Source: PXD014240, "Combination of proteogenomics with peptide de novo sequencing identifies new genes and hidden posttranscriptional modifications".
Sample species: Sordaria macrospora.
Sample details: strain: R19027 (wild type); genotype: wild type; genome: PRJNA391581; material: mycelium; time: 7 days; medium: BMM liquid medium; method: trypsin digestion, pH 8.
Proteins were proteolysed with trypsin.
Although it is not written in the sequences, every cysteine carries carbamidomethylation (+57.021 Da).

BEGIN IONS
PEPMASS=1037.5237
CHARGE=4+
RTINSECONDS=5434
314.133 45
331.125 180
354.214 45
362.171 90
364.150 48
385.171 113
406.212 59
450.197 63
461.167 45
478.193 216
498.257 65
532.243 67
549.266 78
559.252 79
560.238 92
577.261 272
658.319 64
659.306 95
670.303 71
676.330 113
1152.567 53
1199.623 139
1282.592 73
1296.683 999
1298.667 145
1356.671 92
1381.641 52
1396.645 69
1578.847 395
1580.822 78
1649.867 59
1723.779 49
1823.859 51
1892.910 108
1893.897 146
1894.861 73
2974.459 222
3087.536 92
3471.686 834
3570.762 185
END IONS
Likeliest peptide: NTDFVVPSEALGDAEFQHVIDNVAPGKPPPNVWTVMQK, very likely
Mass error: +3.3 ppm; Bond coverage: 8 of 37; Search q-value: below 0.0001; Species: Sordaria macrospora; Observed mass: 4146.066 Da; Order taken from the database: N1-D3, P7-A24, P25-K27, P29-V35, M36-K38
Assigned peaks: 1296.683 is y11+, 1578.847 is y14+, 577.261 is b5+, 478.193 is b4+, 331.125 is b3+, 1199.623 is y10+, 385.171 is internal-PSEA, 676.330 is b6+, 659.306 is b6-NH3+, 560.238 is b5-NH3+, 362.171 is internal-DFV, 559.252 is b5-H2O+, 549.266 is a5+, 498.257 is internal-PSEAL, 658.319 is b6-H2O+, 450.197 is a4+, 406.212 is y3+, 364.150 is internal-TDF, 314.133 is internal-PSE, 461.167 is b4-NH3+, 354.214 is internal-APGK